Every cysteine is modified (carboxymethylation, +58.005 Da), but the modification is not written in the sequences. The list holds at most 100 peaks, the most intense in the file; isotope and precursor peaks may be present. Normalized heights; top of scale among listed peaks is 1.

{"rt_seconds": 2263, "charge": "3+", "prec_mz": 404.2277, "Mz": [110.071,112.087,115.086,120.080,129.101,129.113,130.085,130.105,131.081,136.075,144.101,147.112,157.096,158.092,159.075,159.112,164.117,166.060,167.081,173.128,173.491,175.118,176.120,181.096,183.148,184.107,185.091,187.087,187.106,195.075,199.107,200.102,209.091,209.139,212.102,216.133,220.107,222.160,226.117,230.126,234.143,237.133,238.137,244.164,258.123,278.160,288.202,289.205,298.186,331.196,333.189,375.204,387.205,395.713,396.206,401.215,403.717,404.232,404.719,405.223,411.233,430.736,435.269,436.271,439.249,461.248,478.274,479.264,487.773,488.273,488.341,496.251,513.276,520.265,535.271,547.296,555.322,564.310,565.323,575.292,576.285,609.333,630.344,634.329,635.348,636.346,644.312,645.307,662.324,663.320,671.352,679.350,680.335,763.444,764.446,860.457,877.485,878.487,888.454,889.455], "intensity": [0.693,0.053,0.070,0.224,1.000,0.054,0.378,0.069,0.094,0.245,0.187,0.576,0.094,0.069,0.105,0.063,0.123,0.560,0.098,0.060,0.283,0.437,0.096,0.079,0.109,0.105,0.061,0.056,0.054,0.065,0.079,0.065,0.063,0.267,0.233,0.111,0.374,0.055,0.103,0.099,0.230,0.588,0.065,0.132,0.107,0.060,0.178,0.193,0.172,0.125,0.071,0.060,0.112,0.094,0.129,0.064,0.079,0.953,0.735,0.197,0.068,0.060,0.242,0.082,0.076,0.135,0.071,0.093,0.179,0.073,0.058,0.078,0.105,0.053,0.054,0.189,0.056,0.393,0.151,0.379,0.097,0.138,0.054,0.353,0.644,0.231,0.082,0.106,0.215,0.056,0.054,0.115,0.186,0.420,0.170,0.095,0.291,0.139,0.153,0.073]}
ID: VHPNKAEFIR
Probability correct: 99%
Other contenders: -
PTMs: none
Chemical formula: C55H87N17O14
Mass error: -0.5 ppm
Neutral mass: 1209.661 Da
Stretches of unproven order: V1-H2
Fragment assignments: immonium H 110.071; immonium R-NH3 112.087; immonium F 120.080; immonium R 129.113; y1-NH3 158.092; y1 175.118; y1 isotope 176.120; a2 209.139; b2 237.133; b2 isotope 238.137; y2 288.202; int(PNKA) 411.233; y7-NH3^2 430.736; y3 435.269; y3 isotope 436.271; y7^2 439.249; y8-NH3^2 479.264; y8^2 487.773; y8^2 isotope 488.273; y9-H2O^2 547.296; y4 564.310; y5 635.348; y5 isotope 636.346; y6 763.444; y6 isotope 764.446; y7-NH3 860.457; y7 877.485; y7 isotope 878.487

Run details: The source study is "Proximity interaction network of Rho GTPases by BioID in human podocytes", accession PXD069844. Sample species: Homo sapiens. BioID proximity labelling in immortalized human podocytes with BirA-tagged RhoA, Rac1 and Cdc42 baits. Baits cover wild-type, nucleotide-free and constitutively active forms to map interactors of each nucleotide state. The sample: material: immortalized podocytes, streptavidin pulldown; treatment: BioID bait Rac1; genotype: nucleotide-free mutant. Digestion: trypsin. Spectrometer: Orbitrap Fusion.